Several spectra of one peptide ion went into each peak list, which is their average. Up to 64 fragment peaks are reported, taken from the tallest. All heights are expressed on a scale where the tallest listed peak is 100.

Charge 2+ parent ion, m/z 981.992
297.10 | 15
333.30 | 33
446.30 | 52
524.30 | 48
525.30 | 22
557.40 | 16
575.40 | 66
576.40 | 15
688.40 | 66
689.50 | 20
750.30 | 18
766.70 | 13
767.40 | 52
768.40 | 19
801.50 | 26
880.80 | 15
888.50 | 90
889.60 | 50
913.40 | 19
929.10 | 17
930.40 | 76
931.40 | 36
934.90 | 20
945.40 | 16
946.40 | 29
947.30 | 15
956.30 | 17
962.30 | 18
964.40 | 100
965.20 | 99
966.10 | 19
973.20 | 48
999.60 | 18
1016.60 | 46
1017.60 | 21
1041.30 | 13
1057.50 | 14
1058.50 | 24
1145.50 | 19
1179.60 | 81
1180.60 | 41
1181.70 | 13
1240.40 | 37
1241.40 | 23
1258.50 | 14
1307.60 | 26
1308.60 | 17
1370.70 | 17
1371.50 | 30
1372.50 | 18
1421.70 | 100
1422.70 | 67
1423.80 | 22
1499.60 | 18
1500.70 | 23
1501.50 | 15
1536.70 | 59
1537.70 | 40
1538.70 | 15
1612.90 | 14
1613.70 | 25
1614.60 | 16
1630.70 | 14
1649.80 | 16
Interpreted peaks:
333.30 y3 +GEK
446.30 y4 +L
575.40 y5 +E
688.40 y6 +L
801.50 y7 +L
888.50 y8 +S
1016.60 y9 +Q
1179.60 y10 +Y
1307.60 y11 +Q
1421.70 y12 +N
1536.70 y13 +D
1649.80 y14 +I
1630.70 b14
557.40 y5-H2O
999.60 y9-NH3
297.10 b3-NH3
524.30 b5-H2O
767.40 b7-NH3
930.40 b8-NH3
1057.50 b9-H2O
1058.50 b9-NH3
1145.50 b10-NH3
1258.50 b11-NH3
1370.70 b12-H2O
1500.70 b13-NH3
1612.90 b14-H2O
1613.70 b14-NH3
973.20 prec-H2O^2
576.40 y5+i
689.50 y6+i
768.40 b7-NH3+i
889.60 y8+i
931.40 b8-NH3+i
1017.60 y9+i
1180.60 y10+i
1308.60 y11+i
1422.70 y12+i
1501.50 b13-NH3+i
1537.70 y13+i
1614.60 b14-NH3+i
Matches: {"QGQIDNQYQSLLELGEK": "very strong"}
Calculated mass: 1961.9694 Da

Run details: The sample under study is from Rattus norvegicus. Method used for fragmentation: CID. Expect fragment mass errors of up to 0.5 m/z.